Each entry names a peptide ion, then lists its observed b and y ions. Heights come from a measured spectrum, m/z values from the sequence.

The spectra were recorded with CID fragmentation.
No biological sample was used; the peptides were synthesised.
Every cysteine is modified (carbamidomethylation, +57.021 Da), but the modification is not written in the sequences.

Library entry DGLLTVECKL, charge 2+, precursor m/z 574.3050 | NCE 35
pico m/z 173.056, int. 1 (b2)
pico m/z 260.197, int. 9 (y2)
pico m/z 286.140, int. 21 (b3)
pico m/z 375.197, int. 1 (y6 2+)
pico m/z 399.224, int. 30 (b4)
pico m/z 420.228, int. 22 (y3)
pico m/z 431.739, int. 2 (y7 2+)
pico m/z 488.281, int. 4 (y8 2+)
pico m/z 500.271, int. 31 (b5)
pico m/z 508.758, int. 25 (b9 2+)
pico m/z 549.270, int. 43 (y4)
pico m/z 599.340, int. 16 (b6)
pico m/z 648.339, int. 42 (y5)
pico m/z 728.383, int. 16 (b7)
pico m/z 749.386, int. 100 (y6)
pico m/z 862.470, int. 33 (y7)
pico m/z 888.413, int. 19 (b8)
pico m/z 975.554, int. 1 (y8)
pico m/z 1016.508, int. 15 (b9)
pico m/z 1032.576, int. 1 (y9)

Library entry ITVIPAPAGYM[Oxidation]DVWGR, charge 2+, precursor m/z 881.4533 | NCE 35
pico m/z 314.207, int. 7 (b3)
pico m/z 418.220, int. 3 (y3)
pico m/z 427.292, int. 15 (b4)
pico m/z 517.288, int. 1 (y4)
pico m/z 524.344, int. 1 (b5)
pico m/z 535.740, int. 1 (y9 2+)
pico m/z 584.266, int. 12 (y10 2+)
pico m/z 595.381, int. 6 (b6)
pico m/z 632.315, int. 1 (y5)
pico m/z 668.311, int. 79 (y12 2+)
pico m/z 692.434, int. 1 (b7)
pico m/z 724.853, int. 21 (y13 2+)
pico m/z 763.471, int. 2 (b8)
pico m/z 774.387, int. 5 (y14 2+)
pico m/z 820.493, int. 2 (b9)
pico m/z 824.911, int. 2 (y15 2+)
pico m/z 942.414, int. 1 (y7)
pico m/z 983.556, int. 1 (b10)
pico m/z 999.435, int. 3 (y8)
pico m/z 1130.591, int. 1 (b11)
pico m/z 1167.525, int. 19 (y10)
pico m/z 1238.562, int. 3 (y11)
pico m/z 1245.618, int. 1 (b12)
pico m/z 1335.615, int. 100 (y12)
pico m/z 1344.687, int. 2 (b13)
pico m/z 1448.699, int. 2 (y13)
pico m/z 1530.766, int. 2 (b14)
pico m/z 1547.767, int. 1 (y14)
pico m/z 1587.788, int. 1 (b15)

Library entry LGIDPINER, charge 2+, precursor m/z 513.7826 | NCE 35
pico m/z 171.113, int. 4 (b2)
pico m/z 175.119, int. 3 (y1)
pico m/z 266.148, int. 1 (y4 2+)
pico m/z 284.197, int. 8 (b3)
pico m/z 304.162, int. 3 (y2)
pico m/z 314.674, int. 15 (y5 2+)
pico m/z 372.188, int. 5 (y6 2+)
pico m/z 399.224, int. 57 (b4)
pico m/z 418.204, int. 6 (y3)
pico m/z 428.730, int. 16 (y7 2+)
pico m/z 457.241, int. 9 (y8 2+)
pico m/z 496.277, int. 30 (b5)
pico m/z 531.289, int. 3 (y4)
pico m/z 609.361, int. 5 (b6)
pico m/z 628.341, int. 100 (y5)
pico m/z 723.404, int. 1 (b7)
pico m/z 743.368, int. 60 (y6)
pico m/z 852.446, int. 2 (b8)
pico m/z 856.452, int. 8 (y7)
pico m/z 913.474, int. 10 (y8)

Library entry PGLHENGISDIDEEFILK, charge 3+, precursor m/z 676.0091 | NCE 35
pico m/z 203.116, int. 1 (b4 2+)
pico m/z 260.197, int. 6 (y2)
pico m/z 267.637, int. 1 (b5 2+)
pico m/z 268.166, int. 1 (b3)
pico m/z 324.659, int. 4 (b6 2+)
pico m/z 325.200, int. 1 (y5 2+)
pico m/z 353.169, int. 6 (b7 2+)
pico m/z 373.281, int. 4 (y3)
pico m/z 389.721, int. 2 (y6 2+)
pico m/z 405.224, int. 5 (b4)
pico m/z 409.711, int. 12 (b8 2+)
pico m/z 447.234, int. 5 (y7 2+)
pico m/z 453.227, int. 9 (b9 2+)
pico m/z 503.776, int. 10 (y8 2+)
pico m/z 510.741, int. 92 (b10 2+)
pico m/z 520.349, int. 11 (y4)
pico m/z 534.267, int. 4 (b5)
pico m/z 561.290, int. 3 (y9 2+)
pico m/z 567.283, int. 31 (b11 2+)
pico m/z 604.806, int. 9 (y10 2+)
pico m/z 624.796, int. 27 (b12 2+)
pico m/z 648.310, int. 15 (b6)
pico m/z 649.392, int. 16 (y5)
pico m/z 661.348, int. 6 (y11 2+)
pico m/z 689.318, int. 3 (b13 2+)
pico m/z 753.839, int. 13 (b14 2+)
pico m/z 778.435, int. 21 (y6)
pico m/z 811.401, int. 3 (y14 2+)
pico m/z 818.416, int. 27 (b8)
pico m/z 827.373, int. 18 (b15 2+)
pico m/z 879.931, int. 2 (y15 2+)
pico m/z 883.915, int. 17 (b16 2+)
pico m/z 893.461, int. 100 (y7)
pico m/z 905.448, int. 7 (b9)
pico m/z 936.473, int. 2 (y16 2+)
pico m/z 940.457, int. 18 (b17 2+)
pico m/z 964.984, int. 3 (y17 2+)
pico m/z 1006.546, int. 18 (y8)
pico m/z 1020.474, int. 17 (b10)
pico m/z 1121.573, int. 12 (y9)
pico m/z 1133.559, int. 3 (b11)
pico m/z 1208.604, int. 29 (y10)
pico m/z 1248.585, int. 1 (b12)
pico m/z 1321.689, int. 1 (y11)
pico m/z 1378.710, int. 1 (y12)

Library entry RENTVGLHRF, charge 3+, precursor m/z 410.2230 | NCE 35
pico m/z 166.086, int. 1 (y1)
pico m/z 200.601, int. 1 (b3 2+)
pico m/z 230.127, int. 15 (y3 2+)
pico m/z 251.124, int. 5 (b4 2+)
pico m/z 286.151, int. 2 (b2)
pico m/z 286.669, int. 16 (y4 2+)
pico m/z 300.659, int. 5 (b5 2+)
pico m/z 315.180, int. 43 (y5 2+)
pico m/z 322.187, int. 7 (y2)
pico m/z 329.169, int. 3 (b6 2+)
pico m/z 364.714, int. 7 (y6 2+)
pico m/z 385.711, int. 1 (b7 2+)
pico m/z 400.194, int. 6 (b3)
pico m/z 415.238, int. 1 (y7 2+)
pico m/z 454.241, int. 5 (b8 2+)
pico m/z 459.246, int. 37 (y3)
pico m/z 472.259, int. 1 (y8 2+)
pico m/z 501.242, int. 76 (b4)
pico m/z 532.291, int. 4 (b9 2+)
pico m/z 536.780, int. 1 (y9 2+)
pico m/z 572.330, int. 10 (y4)
pico m/z 600.310, int. 14 (b5)
pico m/z 629.352, int. 100 (y5)
pico m/z 657.331, int. 18 (b6)
pico m/z 728.420, int. 2 (y6)
pico m/z 770.416, int. 3 (b7)
pico m/z 829.468, int. 1 (y7)
pico m/z 907.474, int. 1 (b8)
pico m/z 943.511, int. 1 (y8)

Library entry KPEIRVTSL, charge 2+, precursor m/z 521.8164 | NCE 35
pico m/z 219.134, int. 5 (y2)
pico m/z 226.155, int. 15 (b2)
pico m/z 288.179, int. 2 (y5 2+)
pico m/z 312.695, int. 1 (b5 2+)
pico m/z 320.182, int. 3 (y3)
pico m/z 355.198, int. 4 (b3)
pico m/z 362.229, int. 1 (b6 2+)
pico m/z 409.243, int. 1 (y7 2+)
pico m/z 412.753, int. 8 (b7 2+)
pico m/z 419.250, int. 1 (y4)
pico m/z 456.269, int. 32 (b8 2+)
pico m/z 457.769, int. 79 (y8 2+)
pico m/z 468.282, int. 2 (b4)
pico m/z 575.351, int. 6 (y5)
pico m/z 624.383, int. 2 (b5)
pico m/z 688.435, int. 22 (y6)
pico m/z 723.451, int. 2 (b6)
pico m/z 817.478, int. 37 (y7)
pico m/z 824.499, int. 2 (b7)
pico m/z 911.531, int. 1 (b8)
pico m/z 914.531, int. 100 (y8)

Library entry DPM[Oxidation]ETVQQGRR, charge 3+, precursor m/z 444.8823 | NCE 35
pico m/z 166.114, int. 1 (y2 2+)
pico m/z 175.119, int. 3 (y1)
pico m/z 194.624, int. 1 (y3 2+)
pico m/z 213.087, int. 6 (b2)
pico m/z 331.220, int. 1 (y2)
pico m/z 360.122, int. 5 (b3)
pico m/z 372.217, int. 36 (y6 2+)
pico m/z 422.741, int. 37 (y7 2+)
pico m/z 487.262, int. 100 (y8 2+)
pico m/z 489.165, int. 9 (b4)
pico m/z 516.300, int. 1 (y4)
pico m/z 560.780, int. 58 (y9 2+)
pico m/z 579.764, int. 1 (b10 2+)
pico m/z 590.213, int. 3 (b5)
pico m/z 644.359, int. 1 (y5)
pico m/z 689.281, int. 1 (b6)
pico m/z 743.427, int. 1 (y6)
pico m/z 817.340, int. 1 (b7)
pico m/z 945.398, int. 1 (b8)
pico m/z 973.517, int. 1 (y8)

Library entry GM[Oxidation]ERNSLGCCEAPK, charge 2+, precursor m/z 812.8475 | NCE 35
pico m/z 244.166, int. 30 (y2)
pico m/z 315.203, int. 20 (y3)
pico m/z 402.687, int. 1 (b7 2+)
pico m/z 411.168, int. 1 (y7 2+)
pico m/z 431.198, int. 1 (b8 2+)
pico m/z 444.245, int. 3 (y4)
pico m/z 490.208, int. 3 (b4)
pico m/z 511.213, int. 2 (b9 2+)
pico m/z 511.226, int. 2 (y9 2+)
pico m/z 568.247, int. 2 (y10 2+)
pico m/z 591.228, int. 1 (b10 2+)
pico m/z 604.251, int. 21 (b5)
pico m/z 604.276, int. 21 (y5)
pico m/z 646.298, int. 16 (y11 2+)
pico m/z 691.268, int. 12 (b12 2+)
pico m/z 691.283, int. 12 (b6)
pico m/z 739.795, int. 6 (b13 2+)
pico m/z 764.307, int. 10 (y6)
pico m/z 784.337, int. 4 (y13 2+)
pico m/z 804.367, int. 82 (b7)
pico m/z 821.328, int. 16 (y7)
pico m/z 861.388, int. 8 (b8)
pico m/z 934.412, int. 12 (y8)
pico m/z 1021.419, int. 24 (b9)
pico m/z 1021.444, int. 24 (y9)
pico m/z 1135.487, int. 7 (y10)
pico m/z 1181.450, int. 5 (b10)
pico m/z 1291.588, int. 3 (y11)
pico m/z 1310.492, int. 40 (b11)
pico m/z 1381.529, int. 100 (b12)

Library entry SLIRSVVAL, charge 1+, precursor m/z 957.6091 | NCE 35
pico m/z 302.207, int. 2 (y3)
pico m/z 314.207, int. 3 (b3)
pico m/z 401.276, int. 1 (y4)
pico m/z 470.309, int. 34 (b4)
pico m/z 488.308, int. 6 (y5)
pico m/z 557.341, int. 17 (b5)
pico m/z 644.409, int. 9 (y6)
pico m/z 656.409, int. 29 (b6)
pico m/z 755.477, int. 29 (b7)
pico m/z 757.493, int. 7 (y7)
pico m/z 826.515, int. 100 (b8)
pico m/z 870.577, int. 2 (y8)